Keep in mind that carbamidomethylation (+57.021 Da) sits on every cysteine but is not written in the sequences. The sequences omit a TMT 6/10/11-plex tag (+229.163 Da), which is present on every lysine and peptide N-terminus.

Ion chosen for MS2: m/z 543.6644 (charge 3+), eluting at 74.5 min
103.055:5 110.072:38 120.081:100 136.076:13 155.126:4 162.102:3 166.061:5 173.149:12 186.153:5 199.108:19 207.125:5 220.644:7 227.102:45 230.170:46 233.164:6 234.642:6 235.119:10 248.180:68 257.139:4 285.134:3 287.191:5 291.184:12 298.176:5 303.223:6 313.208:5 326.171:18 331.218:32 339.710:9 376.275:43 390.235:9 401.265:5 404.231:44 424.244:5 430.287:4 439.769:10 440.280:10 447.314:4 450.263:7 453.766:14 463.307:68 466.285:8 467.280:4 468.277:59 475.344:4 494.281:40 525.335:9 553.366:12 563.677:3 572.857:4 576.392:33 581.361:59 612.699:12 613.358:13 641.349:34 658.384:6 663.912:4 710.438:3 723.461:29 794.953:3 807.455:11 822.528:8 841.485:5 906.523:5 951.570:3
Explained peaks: H immonium at 110.072; F immonium at 120.081; internal PE-CO at 199.108; internal PE at 227.102; whole tag at 230.170; b(2) 2+ at 234.642; b(3) 2+ at 291.184; a(1) at 303.223; internal PEV at 326.171; b(1) at 331.218; b(4) 2+ at 339.710; y(1) at 376.275; b(5) 2+ at 404.231; a(2) at 440.280; b(2)-H2O at 450.263; b(6) 2+ at 453.766; y(2) at 463.307; y(6)-H2O 2+ at 467.280; b(2) at 468.277; a(3) at 553.366; y(3) at 576.392; b(3) at 581.361; y(4) at 723.461; b(5) at 807.455; y(5) at 822.528; b(6) at 906.523; y(6) at 951.570
Peptide matches:
1. THLPEVFLSK 99%
Chemical formula: C71[13C]8H127N15[15N]2O19
Theoretical neutral mass: 1627.9703 Da
Cleavages seen: 9 of 9
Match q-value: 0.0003
Species: Canis lupus
Neutral mass: 1627.971 Da
Order not shown by the fragments: none

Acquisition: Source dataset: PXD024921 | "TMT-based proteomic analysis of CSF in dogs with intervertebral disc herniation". Origin (species): Canis lupus familiaris. Recorded for this sample: material: cerebrospinal fluid; multiplexed groups: intervertebral disc herniation and healthy control, with pooled internal standard. The proteins underwent trypsin digestion. Recorded on Q Exactive Plus.